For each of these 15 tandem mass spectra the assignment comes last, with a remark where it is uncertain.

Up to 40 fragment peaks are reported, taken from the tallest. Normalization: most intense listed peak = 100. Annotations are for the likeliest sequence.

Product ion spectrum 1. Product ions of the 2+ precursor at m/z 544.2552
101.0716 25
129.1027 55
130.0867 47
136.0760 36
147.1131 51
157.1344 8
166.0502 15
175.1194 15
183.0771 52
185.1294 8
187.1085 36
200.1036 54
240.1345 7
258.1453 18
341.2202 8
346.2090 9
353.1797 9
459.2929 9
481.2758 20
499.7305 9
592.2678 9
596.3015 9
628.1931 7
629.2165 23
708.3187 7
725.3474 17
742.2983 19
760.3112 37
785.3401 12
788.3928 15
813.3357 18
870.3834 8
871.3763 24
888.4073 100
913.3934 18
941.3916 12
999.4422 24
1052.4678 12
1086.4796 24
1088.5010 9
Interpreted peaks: 101.07 -> immonium Q, 129.10 -> y1-H2O, 130.09 -> y1-NH3, 136.08 -> immonium Y, 147.11 -> y1, 157.13 -> internal-IA-CO, 183.08 -> b2-NH3, 185.13 -> internal-IA, 200.10 -> b2, 258.15 -> y2-NH3, 346.21 -> y3, 459.29 -> y4, 499.73 -> y8-H2O++, 629.22 -> b5, 708.32 -> y6-NH3, 725.35 -> y6, 742.30 -> b6, 785.34 -> a7, 813.34 -> b7, 870.38 -> y7-H2O, 871.38 -> y7-NH3, 888.41 -> y7, 941.39 -> b8, 999.44 -> y8-NH3
Ranking:
1. AQYEDIAQK with a sodium ion in place of a proton (+21.982 Da) (unlocalised), probability 0.90
Organism: Homo sapiens

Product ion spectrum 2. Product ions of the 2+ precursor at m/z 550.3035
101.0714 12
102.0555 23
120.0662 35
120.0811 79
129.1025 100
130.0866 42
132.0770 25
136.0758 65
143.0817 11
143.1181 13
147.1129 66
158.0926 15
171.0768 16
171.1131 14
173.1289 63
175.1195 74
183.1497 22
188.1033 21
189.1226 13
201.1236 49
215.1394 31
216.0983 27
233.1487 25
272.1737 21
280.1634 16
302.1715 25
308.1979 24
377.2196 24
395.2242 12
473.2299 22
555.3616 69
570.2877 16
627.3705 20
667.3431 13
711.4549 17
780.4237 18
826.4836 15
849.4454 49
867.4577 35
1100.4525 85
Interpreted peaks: 102.06 -> y1-H2O, 120.07 -> y1, 188.10 -> a2, 215.14 -> y2-H2O, 216.10 -> b2, 233.15 -> y2, 302.17 -> y3-H2O, 308.20 -> internal-PPL, 473.23 -> b4, 570.29 -> b5, 627.37 -> y6, 667.34 -> b6, 780.42 -> b7, 849.45 -> b8-H2O, 867.46 -> b8
Ranking:
1. NTKEPPLSLT, probability 0.99
Mods: none
Share of listed intensity explained: 29%
Organism: Homo sapiens

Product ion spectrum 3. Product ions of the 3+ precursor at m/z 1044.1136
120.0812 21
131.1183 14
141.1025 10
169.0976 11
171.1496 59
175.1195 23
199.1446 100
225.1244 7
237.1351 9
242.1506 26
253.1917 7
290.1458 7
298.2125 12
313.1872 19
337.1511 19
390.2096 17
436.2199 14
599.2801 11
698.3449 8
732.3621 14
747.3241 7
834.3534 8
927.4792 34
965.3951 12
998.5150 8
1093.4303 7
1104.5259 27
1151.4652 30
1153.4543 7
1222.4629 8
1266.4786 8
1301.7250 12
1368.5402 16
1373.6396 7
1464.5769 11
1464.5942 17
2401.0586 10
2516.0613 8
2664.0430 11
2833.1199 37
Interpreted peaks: 120.08 -> immonium F, 141.10 -> internal-PA-CO, 169.10 -> internal-PA, 171.15 -> a2, 175.12 -> y1, 199.14 -> b2, 290.15 -> y2, 298.21 -> b3, 747.32 -> y6, 834.35 -> y7, 965.40 -> y8, 1151.47 -> y10, 1153.45 -> y20++, 1266.48 -> y11, 1368.54 -> y24++, 1464.59 -> y13, 2833.12 -> y25
Ranking:
1. VVVPATEEEAEVDEFPTDGEMSAQEEDR, carrying a sodium ion in place of a proton (+21.982 Da) at an undetermined site, probability 0.40

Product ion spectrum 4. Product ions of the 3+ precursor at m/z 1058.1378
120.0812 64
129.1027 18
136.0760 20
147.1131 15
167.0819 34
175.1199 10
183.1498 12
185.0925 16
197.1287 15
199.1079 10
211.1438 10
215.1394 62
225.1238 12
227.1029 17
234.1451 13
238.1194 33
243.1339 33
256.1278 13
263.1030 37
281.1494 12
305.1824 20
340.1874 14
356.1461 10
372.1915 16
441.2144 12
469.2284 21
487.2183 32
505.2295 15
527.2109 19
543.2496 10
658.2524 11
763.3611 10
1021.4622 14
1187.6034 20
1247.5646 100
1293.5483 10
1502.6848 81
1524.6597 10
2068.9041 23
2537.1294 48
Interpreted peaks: 120.08 -> immonium F, 129.10 -> y1-H2O, 147.11 -> y1, 167.08 -> internal-PS-H2O, 183.15 -> internal-PL-CO, 185.09 -> internal-PS, 197.13 -> internal-VP, 199.11 -> internal-PE-CO, 211.14 -> internal-PL, 215.14 -> a2, 225.12 -> b2-H2O, 227.10 -> internal-PE, 234.15 -> y2, 238.12 -> internal-PSA-H2O, 243.13 -> b2, 256.13 -> internal-PSA, 263.10 -> internal-FD, 305.18 -> y3, 340.19 -> internal-PLE, 356.15 -> internal-PEE, 372.19 -> b3-H2O, 487.22 -> b4-H2O, 505.23 -> b4, 1021.46 -> y9, 1247.56 -> y11, 1502.68 -> y14, 2537.13 -> y24
Ranking:
1. ELFDMPLEEPSSSSVPSAPEEEEETVASK and a sodium ion in place of a proton (+21.982 Da), position not fixed by the fragments, probability 0.40

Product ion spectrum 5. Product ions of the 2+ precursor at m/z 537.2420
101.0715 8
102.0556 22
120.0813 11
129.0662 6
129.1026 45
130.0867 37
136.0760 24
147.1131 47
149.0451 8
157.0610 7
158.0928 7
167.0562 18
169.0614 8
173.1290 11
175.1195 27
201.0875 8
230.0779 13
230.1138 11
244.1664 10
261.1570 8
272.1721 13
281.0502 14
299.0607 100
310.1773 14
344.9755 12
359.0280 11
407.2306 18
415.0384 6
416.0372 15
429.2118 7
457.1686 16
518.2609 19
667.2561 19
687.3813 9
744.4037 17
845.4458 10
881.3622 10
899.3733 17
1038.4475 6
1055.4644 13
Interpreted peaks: 102.06 -> a1, 129.10 -> y1-H2O, 130.09 -> y1-NH3, 136.08 -> immonium Y, 147.11 -> y1, 169.06 -> b2-H2O, 310.18 -> y2, 407.23 -> y3, 667.26 -> b6
Ranking:
1. EGETVEPYK plus a sodium ion in place of a proton (+21.982 Da), site not determined, probability 0.40

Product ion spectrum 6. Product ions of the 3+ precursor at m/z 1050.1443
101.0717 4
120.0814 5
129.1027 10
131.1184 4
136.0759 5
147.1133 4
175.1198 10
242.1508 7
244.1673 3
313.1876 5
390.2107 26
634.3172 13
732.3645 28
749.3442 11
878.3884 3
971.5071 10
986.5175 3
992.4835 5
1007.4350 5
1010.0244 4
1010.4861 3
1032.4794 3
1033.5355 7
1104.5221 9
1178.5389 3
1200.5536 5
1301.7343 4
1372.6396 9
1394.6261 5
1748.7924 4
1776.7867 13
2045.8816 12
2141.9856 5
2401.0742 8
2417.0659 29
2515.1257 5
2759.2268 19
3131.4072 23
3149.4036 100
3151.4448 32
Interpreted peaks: 101.07 -> immonium Q, 175.12 -> y1, 242.15 -> b2, 313.19 -> b3, 390.21 -> y4, 634.32 -> b6, 732.36 -> y8, 749.34 -> b7, 878.39 -> b8, 1007.44 -> b9, 1104.52 -> y12, 1200.55 -> y25++, 1372.64 -> y15, 1748.79 -> a17, 1776.79 -> b17, 2141.99 -> y23, 2417.07 -> b24, 2515.13 -> y26, 2759.23 -> b28
Ranking:
1. LQAALDDEEAGGRPAMEPGNGSLDLGGDSAGR and a sodium ion in place of a proton (+21.982 Da), position not fixed by the fragments, probability 0.40

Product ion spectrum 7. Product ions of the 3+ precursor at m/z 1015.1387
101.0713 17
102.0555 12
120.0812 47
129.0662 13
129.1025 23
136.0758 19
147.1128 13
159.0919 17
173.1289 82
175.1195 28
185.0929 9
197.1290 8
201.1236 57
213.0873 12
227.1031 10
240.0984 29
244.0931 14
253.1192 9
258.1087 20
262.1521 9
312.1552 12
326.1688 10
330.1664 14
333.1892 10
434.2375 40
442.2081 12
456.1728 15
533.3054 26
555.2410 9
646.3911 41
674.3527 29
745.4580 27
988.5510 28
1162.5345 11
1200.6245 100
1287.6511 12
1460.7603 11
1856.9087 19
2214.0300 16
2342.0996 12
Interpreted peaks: 101.07 -> immonium Q, 102.06 -> immonium E, 120.08 -> immonium F, 173.13 -> a2, 175.12 -> y1, 185.09 -> internal-SP, 201.12 -> b2, 213.09 -> internal-PD, 240.10 -> internal-EQ-H2O, 244.09 -> internal-DQ, 258.11 -> internal-EQ, 262.15 -> y2, 312.16 -> b3-H2O, 330.17 -> b3, 333.19 -> y3, 434.24 -> y4, 456.17 -> internal-PDNE, 533.31 -> y5, 555.24 -> internal-PDNEV, 646.39 -> y6, 745.46 -> y7, 988.55 -> y9, 1200.62 -> y11, 1287.65 -> y12, 1856.91 -> y17, 2342.10 -> y21
Ranking:
1. SLEQEDQEDITAFDLSPDNEVLVTASR + a sodium ion in place of a proton (+21.982 Da) (site open), probability 0.90
Organism: Homo sapiens

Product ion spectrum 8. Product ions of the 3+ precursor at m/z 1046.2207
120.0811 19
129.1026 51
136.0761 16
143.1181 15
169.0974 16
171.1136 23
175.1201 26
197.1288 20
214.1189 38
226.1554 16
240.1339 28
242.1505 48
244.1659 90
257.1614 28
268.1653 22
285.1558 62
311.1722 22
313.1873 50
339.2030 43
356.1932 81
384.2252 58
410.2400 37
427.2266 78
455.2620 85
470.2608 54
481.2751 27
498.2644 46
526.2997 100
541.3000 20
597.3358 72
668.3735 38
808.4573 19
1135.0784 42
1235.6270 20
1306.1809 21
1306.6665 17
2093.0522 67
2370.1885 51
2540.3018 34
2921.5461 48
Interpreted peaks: 129.10 -> y1-H2O, 143.12 -> a2, 169.10 -> internal-PA, 171.11 -> b2, 197.13 -> internal-PV, 214.12 -> internal-AAA, 226.16 -> y2-H2O, 240.13 -> internal-PAA, 242.15 -> b3, 244.17 -> y2, 268.17 -> internal-PVA, 285.16 -> internal-AAAA, 313.19 -> b4, 339.20 -> internal-PVAA, 384.23 -> b5, 455.26 -> b6, 470.26 -> y4, 526.30 -> b7, 541.30 -> y5, 597.34 -> b8, 668.37 -> b9, 808.46 -> y8, 1306.18 -> y27++
Ranking:
1. AVAAAAAAAVTPAAIAAATTTLAQEEPVAAPEPK with a sodium ion in place of a proton (+21.982 Da) (unlocalised), probability 0.40

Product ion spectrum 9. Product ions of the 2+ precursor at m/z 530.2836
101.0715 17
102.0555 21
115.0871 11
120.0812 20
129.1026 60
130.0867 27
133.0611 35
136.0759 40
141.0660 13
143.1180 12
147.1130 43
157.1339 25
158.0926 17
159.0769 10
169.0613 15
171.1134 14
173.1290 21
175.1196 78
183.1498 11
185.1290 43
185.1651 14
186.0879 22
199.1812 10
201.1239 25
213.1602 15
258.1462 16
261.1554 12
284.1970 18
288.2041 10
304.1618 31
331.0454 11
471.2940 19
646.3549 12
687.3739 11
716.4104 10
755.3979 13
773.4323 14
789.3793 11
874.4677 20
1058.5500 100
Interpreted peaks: 101.07 -> immonium Q, 129.10 -> y1-H2O, 130.09 -> y1-NH3, 147.11 -> y1, 158.09 -> a2, 169.06 -> b2-NH3, 186.09 -> b2, 716.41 -> y6, 773.43 -> y7
Ranking:
1. ANTGAQAWIK, probability 0.90
Mods: none
Share of listed intensity explained: 24%
Organism: Homo sapiens

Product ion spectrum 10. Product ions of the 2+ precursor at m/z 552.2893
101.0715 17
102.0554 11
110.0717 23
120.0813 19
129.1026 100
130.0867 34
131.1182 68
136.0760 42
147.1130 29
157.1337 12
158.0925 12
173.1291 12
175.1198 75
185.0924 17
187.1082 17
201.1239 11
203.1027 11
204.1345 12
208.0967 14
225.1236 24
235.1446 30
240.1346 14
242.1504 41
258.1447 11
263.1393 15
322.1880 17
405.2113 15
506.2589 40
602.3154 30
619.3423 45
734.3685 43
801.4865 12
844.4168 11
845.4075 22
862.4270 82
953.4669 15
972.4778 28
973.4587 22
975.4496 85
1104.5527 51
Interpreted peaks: 101.07 -> immonium Q, 102.06 -> immonium E, 158.09 -> y1-NH3, 175.12 -> y1, 185.09 -> internal-TT-H2O, 203.10 -> internal-TT, 225.12 -> b2-NH3, 242.15 -> b2, 405.21 -> y3, 506.26 -> y4, 602.32 -> y5-NH3, 619.34 -> y5, 734.37 -> y6, 844.42 -> y7-H2O, 845.41 -> y7-NH3, 862.43 -> y7, 972.48 -> y8-H2O, 973.46 -> y8-NH3
Ranking:
1. LQQDITTER, probability 0.99
Mods: none
Share of listed intensity explained: 46%
Organism: Homo sapiens

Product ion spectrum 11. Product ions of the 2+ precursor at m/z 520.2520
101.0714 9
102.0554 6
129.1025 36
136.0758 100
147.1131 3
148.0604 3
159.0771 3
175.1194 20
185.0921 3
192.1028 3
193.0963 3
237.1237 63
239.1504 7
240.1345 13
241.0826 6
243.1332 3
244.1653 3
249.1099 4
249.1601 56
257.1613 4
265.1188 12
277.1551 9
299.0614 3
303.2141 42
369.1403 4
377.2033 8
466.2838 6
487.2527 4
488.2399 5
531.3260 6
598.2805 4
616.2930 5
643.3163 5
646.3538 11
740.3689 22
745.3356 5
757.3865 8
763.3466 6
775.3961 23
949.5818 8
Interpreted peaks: 101.07 -> immonium Q, 102.06 -> immonium E, 136.08 -> immonium Y, 148.06 -> y1, 249.11 -> y2, 249.16 -> a2, 277.16 -> b2, 377.20 -> y3, 487.25 -> y4-H2O, 488.24 -> y4-NH3, 616.29 -> y5-H2O, 745.34 -> y6-H2O, 763.35 -> y6
Ranking:
1. YLEEQKTE, probability 0.65

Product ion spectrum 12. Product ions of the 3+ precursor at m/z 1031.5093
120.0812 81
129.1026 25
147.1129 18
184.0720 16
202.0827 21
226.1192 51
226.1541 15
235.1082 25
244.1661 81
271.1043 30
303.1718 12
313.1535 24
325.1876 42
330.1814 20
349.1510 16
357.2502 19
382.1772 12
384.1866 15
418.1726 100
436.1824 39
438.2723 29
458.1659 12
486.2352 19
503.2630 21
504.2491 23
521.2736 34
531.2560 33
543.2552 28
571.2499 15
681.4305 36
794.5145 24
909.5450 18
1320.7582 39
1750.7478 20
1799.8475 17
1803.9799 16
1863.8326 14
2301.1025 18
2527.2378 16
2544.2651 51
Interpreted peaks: 120.08 -> immonium F, 129.10 -> y1-H2O, 147.11 -> y1, 184.07 -> internal-SN-H2O, 202.08 -> internal-SN, 226.12 -> internal-PQ, 226.15 -> y2-H2O, 235.11 -> b2, 244.17 -> y2, 313.15 -> internal-PQS, 325.19 -> internal-PQV, 349.15 -> b3, 357.25 -> y3, 418.17 -> b4-H2O, 436.18 -> b4, 438.27 -> internal-LPQV, 531.26 -> b5-H2O, 681.43 -> y6, 794.51 -> y7, 909.55 -> y8, 1320.76 -> y12, 2527.24 -> y24-NH3, 2544.27 -> y24
Ranking:
1. FSNSIPQSQTGNSETATPTNVDLPQVIPK with a sodium ion in place of a proton (+21.982 Da) (unlocalised), probability 0.40

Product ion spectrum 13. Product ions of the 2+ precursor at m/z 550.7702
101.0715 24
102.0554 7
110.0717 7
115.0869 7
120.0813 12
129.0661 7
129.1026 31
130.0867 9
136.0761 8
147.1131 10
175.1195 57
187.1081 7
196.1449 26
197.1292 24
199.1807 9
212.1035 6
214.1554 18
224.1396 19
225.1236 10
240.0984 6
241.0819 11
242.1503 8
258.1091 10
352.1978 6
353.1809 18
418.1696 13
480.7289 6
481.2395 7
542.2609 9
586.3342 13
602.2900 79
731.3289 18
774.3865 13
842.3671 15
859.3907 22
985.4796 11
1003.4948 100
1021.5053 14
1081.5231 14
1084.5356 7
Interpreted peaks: 101.07 -> a1, 102.06 -> immonium E, 175.12 -> y1, 212.10 -> internal-PN, 214.16 -> a2, 224.14 -> b2-H2O, 225.12 -> b2-NH3, 240.10 -> internal-QE-H2O, 242.15 -> b2, 258.11 -> internal-QE, 352.20 -> b3-H2O, 353.18 -> b3-NH3, 481.24 -> b4-H2O, 542.26 -> parent-NH3++, 602.29 -> y5, 731.33 -> y6, 842.37 -> y7-NH3, 859.39 -> y7
Ranking:
1. QLQEPNTDR, probability 0.99
Mods: none
Share of listed intensity explained: 49%
Organism: Homo sapiens

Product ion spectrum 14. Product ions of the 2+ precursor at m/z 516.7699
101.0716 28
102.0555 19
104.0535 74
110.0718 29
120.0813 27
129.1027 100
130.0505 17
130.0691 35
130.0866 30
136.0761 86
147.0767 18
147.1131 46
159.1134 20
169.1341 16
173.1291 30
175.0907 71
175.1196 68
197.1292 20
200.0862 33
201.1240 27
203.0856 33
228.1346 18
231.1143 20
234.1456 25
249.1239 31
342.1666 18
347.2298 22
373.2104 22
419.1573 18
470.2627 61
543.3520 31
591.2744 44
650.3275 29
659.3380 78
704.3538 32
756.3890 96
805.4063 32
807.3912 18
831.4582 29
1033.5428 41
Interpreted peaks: 102.06 -> immonium E, 175.12 -> y1, 228.13 -> b2, 591.27 -> y5, 704.35 -> y6, 805.41 -> y7
Ranking:
1. INTLTGEER, probability 0.80

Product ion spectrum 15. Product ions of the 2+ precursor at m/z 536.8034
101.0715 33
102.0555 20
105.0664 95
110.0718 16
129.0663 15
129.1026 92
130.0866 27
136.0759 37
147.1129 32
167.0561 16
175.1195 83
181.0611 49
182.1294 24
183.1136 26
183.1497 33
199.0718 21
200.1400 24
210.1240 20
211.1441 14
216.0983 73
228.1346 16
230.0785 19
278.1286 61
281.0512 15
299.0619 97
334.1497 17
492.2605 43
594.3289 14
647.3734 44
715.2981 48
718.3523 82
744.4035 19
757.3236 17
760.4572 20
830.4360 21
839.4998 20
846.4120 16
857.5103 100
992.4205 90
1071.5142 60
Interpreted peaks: 101.07 -> immonium Q, 129.10 -> y1-H2O, 130.09 -> y1-NH3, 147.11 -> y1, 199.07 -> b2-NH3, 216.10 -> b2, 647.37 -> y6, 760.46 -> y7, 839.50 -> y8-H2O, 857.51 -> y8
Ranking:
1. SQPLTQATVK, probability 0.90
Mods: none
Share of listed intensity explained: 29%
Organism: Homo sapiens

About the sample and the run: Species: Homo sapiens. The study maps chromatin-bound STAG1 (SA1) interaction partners in HCT116 cells with and without acute auxin-induced RAD21 (cohesin) degradation. SA1 immunoprecipitations from untreated, auxin-treated, control siRNA and SA1 siRNA cells, plus IgG mock pulldowns, were compared by label-free quantification in three biological replicates. The digesting enzyme was trypsin. Measured on Q Exactive. The peak lists were processed by MaxQuant, which moves fragments of known charge to their 1+ m/z.